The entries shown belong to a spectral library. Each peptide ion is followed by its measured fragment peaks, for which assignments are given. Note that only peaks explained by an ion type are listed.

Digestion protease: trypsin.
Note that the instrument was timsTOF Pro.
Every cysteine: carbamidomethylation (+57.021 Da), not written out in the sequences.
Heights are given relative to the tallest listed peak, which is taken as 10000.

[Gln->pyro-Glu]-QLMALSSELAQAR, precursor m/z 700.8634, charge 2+
313.186, int 364 [internal LAQ]
338.152, int 136 [b3-H2O]
356.162, int 4260 [b3]
399.202, int 398 [a4]
417.196, int 139 [internal LSSE]
427.199, int 2310 [b4]
445.249, int 937 [y4]
540.284, int 791 [b5]
558.336, int 1403 [y5]
579.797, int 116 [y11-H2O++]
627.312, int 650 [b6]
669.373, int 182 [y6-H2O]
687.376, int 1239 [y6]
714.343, int 118 [b7]
774.409, int 3174 [y7]
843.422, int 857 [y8-H2O]
861.438, int 10000 [y8]
938.471, int 132 [b9-H2O]
974.524, int 1829 [y9]
1045.565, int 630 [y10]
Confidence in the match: near certain, 99%

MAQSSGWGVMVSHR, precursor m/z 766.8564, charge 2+
287.136, int 516 [internal AQS]
303.148, int 563 [a3]
313.130, int 479 [b3-H2O]
382.177, int 591 [y3-NH3]
399.209, int 3577 [y3]
498.276, int 2844 [y4]
506.237, int 451 [y9-NH3++]
601.794, int 667 [y11++]
629.321, int 2996 [y5]
657.309, int 4177 [y12-NH3++]
728.385, int 3633 [y6]
785.404, int 10000 [y7]
904.392, int 704 [b9]
971.487, int 2732 [y8]
1028.507, int 5444 [y9]
1115.544, int 4282 [y10]
1185.534, int 432 [y11-NH3]
1202.573, int 4019 [y11]
1330.627, int 2527 [y12]
1532.701, int 6348 [precursor]
Confidence in the match: near certain, 99%